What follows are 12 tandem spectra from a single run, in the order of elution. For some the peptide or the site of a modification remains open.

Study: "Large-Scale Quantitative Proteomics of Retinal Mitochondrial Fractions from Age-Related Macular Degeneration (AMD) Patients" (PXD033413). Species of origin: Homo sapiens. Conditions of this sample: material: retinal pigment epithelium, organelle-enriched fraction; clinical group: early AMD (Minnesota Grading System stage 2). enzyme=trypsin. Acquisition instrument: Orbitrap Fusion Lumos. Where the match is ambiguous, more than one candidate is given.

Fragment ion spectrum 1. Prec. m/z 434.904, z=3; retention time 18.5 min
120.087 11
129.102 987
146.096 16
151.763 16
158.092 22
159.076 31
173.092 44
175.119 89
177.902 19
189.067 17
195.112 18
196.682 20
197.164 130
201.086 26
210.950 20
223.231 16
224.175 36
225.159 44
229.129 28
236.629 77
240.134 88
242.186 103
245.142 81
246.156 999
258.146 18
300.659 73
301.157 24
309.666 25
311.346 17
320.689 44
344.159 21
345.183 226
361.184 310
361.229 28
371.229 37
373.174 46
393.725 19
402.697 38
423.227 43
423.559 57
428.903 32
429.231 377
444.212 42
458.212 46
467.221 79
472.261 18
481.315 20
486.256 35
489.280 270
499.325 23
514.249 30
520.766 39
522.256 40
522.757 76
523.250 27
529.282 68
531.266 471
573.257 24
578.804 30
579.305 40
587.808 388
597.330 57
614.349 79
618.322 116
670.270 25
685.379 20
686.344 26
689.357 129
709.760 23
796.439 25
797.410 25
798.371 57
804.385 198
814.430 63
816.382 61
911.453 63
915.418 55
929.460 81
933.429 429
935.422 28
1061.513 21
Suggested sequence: KLSEGDGAEKLR (99%)
Molecular formula: C54H95N17O20 | Calculated monoisotopic mass: 1301.6939 Da | Intensity explained: 25% | Cleavages seen: 6 of 11 | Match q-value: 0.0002
Matched peaks:
mz,ion
158.092,y1-NH3
175.119,y1
224.175,b2-H2O
225.159,b2-NH3
242.186,b2
258.146,b5 2+
371.229,int. EKL
423.227,y8 2+
428.903,precursor-H2O 3+
429.231,precursor-NH3 3+
444.212,b9 2+
522.256,y10-H2O 2+
522.757,y10-NH3 2+
531.266,y10 2+
578.804,y11-H2O 2+
579.305,y11-H2O 2+ 13C
587.808,y11 2+
1061.513,y10

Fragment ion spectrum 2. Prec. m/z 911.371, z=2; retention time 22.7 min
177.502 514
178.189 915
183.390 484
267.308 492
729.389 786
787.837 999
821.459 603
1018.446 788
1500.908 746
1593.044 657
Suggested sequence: SC[+57.0215]PEGDASEC[+57.0215]PQATNAK (60%); or other (40%)
Matched peaks:
mz,ion
729.389,y7
787.837,y15 2+
1018.446,y9

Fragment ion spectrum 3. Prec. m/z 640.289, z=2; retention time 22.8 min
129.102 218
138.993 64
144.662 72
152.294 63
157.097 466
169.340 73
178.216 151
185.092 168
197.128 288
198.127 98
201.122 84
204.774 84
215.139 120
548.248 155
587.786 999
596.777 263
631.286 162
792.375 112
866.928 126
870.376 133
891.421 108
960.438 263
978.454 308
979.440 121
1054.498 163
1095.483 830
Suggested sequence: SPPQMEGPDHGK (90%)
Molecular formula: C53H82N16O19S | Calculated monoisotopic mass: 1278.5663 Da | Intensity explained: 42% | Cleavages seen: 3 of 11 | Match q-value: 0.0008
Matched peaks:
mz,ion
129.102,y1-H2O
157.097,a2
185.092,b2
548.248,y10 2+
596.777,y11 2+
631.286,precursor-H2O 2+
870.376,y8
1095.483,y10

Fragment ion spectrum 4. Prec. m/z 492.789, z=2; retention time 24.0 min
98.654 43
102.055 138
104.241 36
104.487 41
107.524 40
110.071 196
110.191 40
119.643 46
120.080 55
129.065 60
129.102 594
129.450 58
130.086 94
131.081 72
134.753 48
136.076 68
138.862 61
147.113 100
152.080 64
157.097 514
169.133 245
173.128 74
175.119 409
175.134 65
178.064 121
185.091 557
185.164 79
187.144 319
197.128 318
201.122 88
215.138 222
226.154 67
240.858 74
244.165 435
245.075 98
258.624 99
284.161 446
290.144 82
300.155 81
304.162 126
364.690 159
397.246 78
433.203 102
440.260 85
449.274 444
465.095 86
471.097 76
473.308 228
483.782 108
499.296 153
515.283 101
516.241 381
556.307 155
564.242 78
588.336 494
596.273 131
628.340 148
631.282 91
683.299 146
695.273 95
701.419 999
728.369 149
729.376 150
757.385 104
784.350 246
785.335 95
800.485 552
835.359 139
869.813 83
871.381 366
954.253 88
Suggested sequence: SPVLDTKPK (99%)
Molecular formula: C44H77N11O14 | Calculated monoisotopic mass: 983.5651 Da | Intensity explained: 45% | Cleavages seen: 7 of 8 | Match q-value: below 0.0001
Matched peaks:
mz,ion
129.102,y1-H2O
130.086,y1-NH3
147.113,y1
157.097,a2
185.091,b2
226.154,y2-H2O
244.165,y2
284.161,b3
397.246,b4
449.274,y8 2+
473.308,y4
483.782,precursor-H2O 2+
588.336,y5
701.419,y6
800.485,y7

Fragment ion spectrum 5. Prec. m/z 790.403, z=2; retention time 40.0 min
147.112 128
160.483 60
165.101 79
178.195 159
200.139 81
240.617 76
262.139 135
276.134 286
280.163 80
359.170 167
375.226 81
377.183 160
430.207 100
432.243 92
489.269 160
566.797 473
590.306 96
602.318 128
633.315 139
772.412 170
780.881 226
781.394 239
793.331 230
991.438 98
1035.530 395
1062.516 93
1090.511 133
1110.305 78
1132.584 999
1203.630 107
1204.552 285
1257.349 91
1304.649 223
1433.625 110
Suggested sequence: FQTAPPGKYPNGFR (90%)
Molecular formula: C74H106N20O19 | Calculated monoisotopic mass: 1578.7943 Da | Intensity explained: 55% | Cleavages seen: 5 of 13 | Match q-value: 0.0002
Matched peaks:
mz,ion
276.134,b2
359.170,b3-H2O
377.183,b3
430.207,b4-H2O
566.797,y10 2+
590.306,y5
602.318,y11 2+
781.394,precursor-H2O 2+
1035.530,y9
1132.584,y10
1203.630,y11
1304.649,y12

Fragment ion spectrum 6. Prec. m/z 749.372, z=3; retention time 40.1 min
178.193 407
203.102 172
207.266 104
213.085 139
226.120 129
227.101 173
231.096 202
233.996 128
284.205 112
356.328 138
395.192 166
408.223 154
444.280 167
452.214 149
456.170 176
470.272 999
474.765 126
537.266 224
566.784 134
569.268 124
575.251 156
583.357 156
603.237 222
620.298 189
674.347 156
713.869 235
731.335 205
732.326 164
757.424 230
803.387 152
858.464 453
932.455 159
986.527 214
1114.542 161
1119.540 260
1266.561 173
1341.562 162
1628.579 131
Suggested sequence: EAPAPEPQPGSQAQTSSLPPTR (90%)
Molecular formula: C95H152N28O35 | Calculated monoisotopic mass: 2245.0975 Da | Intensity explained: 35% | Cleavages seen: 6 of 21 | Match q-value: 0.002
Matched peaks:
mz,ion
395.192,int. PAPE
452.214,int. PEPQ
470.272,y4
569.268,int. PGSQAQ
583.357,y5
713.869,y14 2+
757.424,y7
858.464,y8
986.527,y9

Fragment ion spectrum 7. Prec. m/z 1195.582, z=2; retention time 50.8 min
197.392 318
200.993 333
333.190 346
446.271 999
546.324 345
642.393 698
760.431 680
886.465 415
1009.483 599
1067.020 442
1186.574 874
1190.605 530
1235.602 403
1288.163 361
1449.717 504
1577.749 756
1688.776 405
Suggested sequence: EKDLAQQQMQSDLDKADLSAR (90%)
Molecular formula: C97H164N30O38S | Calculated monoisotopic mass: 2389.1544 Da | Intensity explained: 68% | Cleavages seen: 8 of 20 | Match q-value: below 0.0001
Matched peaks:
mz,ion
333.190,y3
446.271,y4
760.431,y7
1009.483,y18 2+
1067.020,y19 2+
1186.574,precursor-H2O 2+
1190.605,y11
1449.717,y13
1577.749,y14
1688.776,y15-NH3

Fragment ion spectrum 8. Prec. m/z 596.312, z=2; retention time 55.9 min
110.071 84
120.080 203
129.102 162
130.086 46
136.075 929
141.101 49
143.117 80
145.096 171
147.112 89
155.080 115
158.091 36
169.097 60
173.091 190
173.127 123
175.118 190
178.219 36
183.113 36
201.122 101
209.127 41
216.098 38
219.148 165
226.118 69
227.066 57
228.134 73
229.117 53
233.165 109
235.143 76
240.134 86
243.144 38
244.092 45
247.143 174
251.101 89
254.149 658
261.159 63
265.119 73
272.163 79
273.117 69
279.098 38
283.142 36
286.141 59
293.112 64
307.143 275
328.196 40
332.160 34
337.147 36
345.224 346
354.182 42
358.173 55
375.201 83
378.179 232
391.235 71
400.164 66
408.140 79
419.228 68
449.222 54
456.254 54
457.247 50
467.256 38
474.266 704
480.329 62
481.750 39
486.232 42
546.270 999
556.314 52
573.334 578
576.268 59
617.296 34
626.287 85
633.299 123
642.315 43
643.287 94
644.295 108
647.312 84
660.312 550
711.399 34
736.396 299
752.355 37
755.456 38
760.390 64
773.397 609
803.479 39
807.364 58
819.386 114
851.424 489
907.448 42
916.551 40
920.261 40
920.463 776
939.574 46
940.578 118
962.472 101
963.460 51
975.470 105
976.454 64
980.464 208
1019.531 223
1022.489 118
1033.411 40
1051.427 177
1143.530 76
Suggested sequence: ATVFLNPAAC[+57.0215]K (99%)
Molecular formula: C53H86N14O15S | Calculated monoisotopic mass: 1190.6118 Da | Intensity explained: 41% | Cleavages seen: 8 of 10 | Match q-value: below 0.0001
Matched peaks:
mz,ion
120.080,imm. F
129.102,y1-H2O
130.086,y1-NH3
145.096,a2
147.112,y1
155.080,b2-H2O
173.091,b2
240.134,int. PAA
254.149,b3-H2O
272.163,b3
283.142,int. NPA
307.143,y2
375.201,int. FLN
378.179,y3
391.235,a4
400.164,int. PAAC[+57.0215]
419.228,b4
546.270,y5
643.287,y6-NH3
660.312,y6
773.397,y7
920.463,y8
1019.531,y9

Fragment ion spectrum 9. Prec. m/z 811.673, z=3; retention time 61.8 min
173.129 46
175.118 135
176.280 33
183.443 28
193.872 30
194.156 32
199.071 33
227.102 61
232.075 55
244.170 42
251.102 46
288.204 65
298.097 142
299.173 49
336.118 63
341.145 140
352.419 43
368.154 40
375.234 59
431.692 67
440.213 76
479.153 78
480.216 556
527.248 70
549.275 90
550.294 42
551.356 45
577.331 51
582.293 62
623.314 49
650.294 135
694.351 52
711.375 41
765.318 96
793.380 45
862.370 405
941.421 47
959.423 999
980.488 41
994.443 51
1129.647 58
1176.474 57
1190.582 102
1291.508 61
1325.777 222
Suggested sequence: LSPENVAAAC[+57.0215]EDGC[+57.0215]PPDC[+57.0215]DSLR (90%)
Molecular formula: C96H153N29O39S3 | Calculated monoisotopic mass: 2432.0043 Da | Intensity explained: 68% | Cleavages seen: 10 of 21 | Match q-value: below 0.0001
Matched peaks:
mz,ion
173.129,a2
175.118,y1
227.102,int. PE
232.075,int. AC[+57.0215]
288.204,y2
341.145,int. PEN
375.234,y3
431.692,y7 2+
440.213,int. PENV
480.216,y8 2+
623.314,b6-NH3
650.294,y5
694.351,b7-NH3
711.375,b7
765.318,y6
862.370,y7
941.421,y8-H2O
959.423,y8
1176.474,y10
1291.508,y11

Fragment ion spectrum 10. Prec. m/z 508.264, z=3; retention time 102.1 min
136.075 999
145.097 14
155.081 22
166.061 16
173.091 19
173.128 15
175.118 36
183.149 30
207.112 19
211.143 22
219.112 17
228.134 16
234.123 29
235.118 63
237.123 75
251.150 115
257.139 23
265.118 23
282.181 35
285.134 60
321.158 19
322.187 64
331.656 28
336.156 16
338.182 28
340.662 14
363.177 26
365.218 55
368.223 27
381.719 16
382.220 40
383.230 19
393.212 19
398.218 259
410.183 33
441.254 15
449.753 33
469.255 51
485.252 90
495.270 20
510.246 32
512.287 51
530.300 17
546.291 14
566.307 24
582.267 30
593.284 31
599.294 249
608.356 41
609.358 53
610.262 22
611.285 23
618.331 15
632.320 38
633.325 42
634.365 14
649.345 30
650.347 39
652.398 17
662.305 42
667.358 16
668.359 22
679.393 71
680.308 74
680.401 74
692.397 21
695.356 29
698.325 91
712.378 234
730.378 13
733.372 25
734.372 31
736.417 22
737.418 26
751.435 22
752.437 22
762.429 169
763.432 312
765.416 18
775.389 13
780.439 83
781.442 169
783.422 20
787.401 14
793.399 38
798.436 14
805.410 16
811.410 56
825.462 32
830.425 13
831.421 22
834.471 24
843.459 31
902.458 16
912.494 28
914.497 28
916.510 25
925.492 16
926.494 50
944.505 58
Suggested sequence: HPGAFTSILNFYR (99%)
Molecular formula: C72H103N19O18 | Calculated monoisotopic mass: 1521.7728 Da | Intensity explained: 42% | Cleavages seen: 10 of 12 | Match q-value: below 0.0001
Matched peaks:
mz,ion
136.075,imm. Y
155.081,int. PG
175.118,y1
219.112,int. AF
228.134,int. LN
235.118,b2
321.158,y2-NH3
336.156,int. FTS
338.182,y2
340.662,b7-H2O 2+
363.177,b4
485.252,y3
510.246,b5
582.267,y4-NH3
593.284,b6-H2O
599.294,y4
680.308,b7-H2O
695.356,y5-NH3
698.325,b7
712.378,y5
793.399,b8-H2O
811.410,b8
825.462,y6
912.494,y7

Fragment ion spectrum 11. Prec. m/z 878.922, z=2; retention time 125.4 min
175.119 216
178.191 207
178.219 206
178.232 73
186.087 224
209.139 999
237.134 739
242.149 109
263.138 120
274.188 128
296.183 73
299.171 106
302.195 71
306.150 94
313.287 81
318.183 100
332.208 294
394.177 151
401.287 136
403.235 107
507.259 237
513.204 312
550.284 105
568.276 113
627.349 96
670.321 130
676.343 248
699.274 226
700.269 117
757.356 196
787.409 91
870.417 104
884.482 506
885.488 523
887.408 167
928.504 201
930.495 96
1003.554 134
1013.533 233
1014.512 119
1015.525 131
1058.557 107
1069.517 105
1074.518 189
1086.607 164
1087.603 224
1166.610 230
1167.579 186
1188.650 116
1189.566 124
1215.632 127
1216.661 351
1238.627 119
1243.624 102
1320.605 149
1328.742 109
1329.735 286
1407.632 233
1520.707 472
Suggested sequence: HVLSMDGFLSYLC[+57.0215]SK (99%)
Molecular formula: C78H121N19O23S2 | Calculated monoisotopic mass: 1755.8324 Da | Intensity explained: 38% | Cleavages seen: 10 of 14 | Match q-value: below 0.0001
Matched peaks:
mz,ion
209.139,a2
237.134,b2
318.183,int. GFL
332.208,b3-H2O
394.177,y3
507.259,y4
550.284,b5-H2O
670.321,y5
757.356,y6
870.417,precursor-NH3 2+
887.408,b8
1069.517,b10-H2O
1074.518,y9
1189.566,y10
1320.605,y11
1407.632,y12
1520.707,y13

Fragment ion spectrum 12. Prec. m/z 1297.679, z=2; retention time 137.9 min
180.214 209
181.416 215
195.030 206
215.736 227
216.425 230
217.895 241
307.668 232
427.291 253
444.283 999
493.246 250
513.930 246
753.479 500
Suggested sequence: LISLNEESNDLDQELQPVIPSLK (60%); or other (40%)
Matched peaks:
mz,ion
427.291,b4
444.283,y4
753.479,y7